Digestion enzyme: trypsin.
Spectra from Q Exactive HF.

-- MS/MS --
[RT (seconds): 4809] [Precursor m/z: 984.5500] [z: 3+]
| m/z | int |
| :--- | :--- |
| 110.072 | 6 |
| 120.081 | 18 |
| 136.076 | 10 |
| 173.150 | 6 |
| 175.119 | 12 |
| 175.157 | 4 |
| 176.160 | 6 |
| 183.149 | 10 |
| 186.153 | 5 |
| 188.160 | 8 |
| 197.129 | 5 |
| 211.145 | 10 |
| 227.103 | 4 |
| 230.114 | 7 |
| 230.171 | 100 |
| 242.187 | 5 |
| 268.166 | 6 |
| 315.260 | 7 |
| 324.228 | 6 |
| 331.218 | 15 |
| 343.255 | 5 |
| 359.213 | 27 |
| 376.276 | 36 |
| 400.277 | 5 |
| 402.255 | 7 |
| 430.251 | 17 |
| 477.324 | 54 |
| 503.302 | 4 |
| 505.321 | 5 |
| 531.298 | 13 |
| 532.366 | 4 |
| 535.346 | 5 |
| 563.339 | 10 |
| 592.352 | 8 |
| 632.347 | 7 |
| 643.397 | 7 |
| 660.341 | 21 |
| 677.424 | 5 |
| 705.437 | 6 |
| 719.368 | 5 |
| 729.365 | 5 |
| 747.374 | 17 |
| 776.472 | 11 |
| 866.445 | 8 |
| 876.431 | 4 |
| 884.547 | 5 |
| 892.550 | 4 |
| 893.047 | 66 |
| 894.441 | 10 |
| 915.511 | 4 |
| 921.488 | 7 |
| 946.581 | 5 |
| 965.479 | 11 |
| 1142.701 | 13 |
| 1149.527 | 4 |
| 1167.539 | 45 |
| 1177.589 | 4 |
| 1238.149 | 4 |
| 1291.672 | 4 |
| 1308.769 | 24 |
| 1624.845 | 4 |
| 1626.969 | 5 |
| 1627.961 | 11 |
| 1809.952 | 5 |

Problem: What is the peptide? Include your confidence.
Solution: (tmt)-EATESFASDPILYRPVAVALDTK(tmt) - secure

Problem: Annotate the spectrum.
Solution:
immonium F 120.081
immonium Y 136.076
int. PI-CO 183.149
int. PV 197.129
int. PI 211.145
whole tag 230.171
int. PVA 268.166
int. PIL 324.228
a1+ 331.218
b1+ 359.213
y1+ 376.276
a2+ 402.255
b2+ 430.251
y2+ 477.324
a3+ 503.302
b3+ 531.298
y9-NH3++ 563.339
y3+ 592.352
a4+ 632.347
int. PILYR 643.397
b4+ 660.341
y4+ 705.437
b5-H2O+ 729.365
b5+ 747.374
y5+ 776.472
a6+ 866.445
b6-H2O+ 876.431
y14++ 893.047
b6+ 894.441
y7+ 946.581
b7+ 965.479
y9+ 1142.701
b9-H2O+ 1149.527
b9+ 1167.539
b21++ 1238.149

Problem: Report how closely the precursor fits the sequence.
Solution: theoretical_mz=984.5425; error=+7.6 ppm.

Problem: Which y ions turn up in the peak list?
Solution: y1, y2, y3, y4, y5, y7, y9 and y14.